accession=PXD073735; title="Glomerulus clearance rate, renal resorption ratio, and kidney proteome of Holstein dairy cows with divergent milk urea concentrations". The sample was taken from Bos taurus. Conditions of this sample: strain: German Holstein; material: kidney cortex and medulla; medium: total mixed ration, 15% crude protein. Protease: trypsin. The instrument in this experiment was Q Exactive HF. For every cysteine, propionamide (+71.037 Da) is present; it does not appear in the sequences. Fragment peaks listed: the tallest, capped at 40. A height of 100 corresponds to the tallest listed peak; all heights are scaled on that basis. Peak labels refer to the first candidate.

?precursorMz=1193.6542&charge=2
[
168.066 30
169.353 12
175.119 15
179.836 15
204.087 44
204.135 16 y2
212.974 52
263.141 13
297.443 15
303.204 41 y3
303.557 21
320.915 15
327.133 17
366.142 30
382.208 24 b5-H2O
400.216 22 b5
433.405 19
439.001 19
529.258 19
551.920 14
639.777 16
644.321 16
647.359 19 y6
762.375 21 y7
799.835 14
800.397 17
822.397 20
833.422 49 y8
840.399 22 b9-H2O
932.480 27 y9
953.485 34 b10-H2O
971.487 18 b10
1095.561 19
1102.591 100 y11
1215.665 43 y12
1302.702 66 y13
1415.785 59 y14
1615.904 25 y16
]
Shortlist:
* ISAGALEESILSLGIVADCAVVGK (99%)
Formula: C104H180N26O35S | Error: +4.7 ppm | Explained intensity: 56% | Protein's organism: Bos taurus | Order not shown by the fragments: I1-A5, L6-E8, S9-I10, G14-I15, C19-V21, G23-K24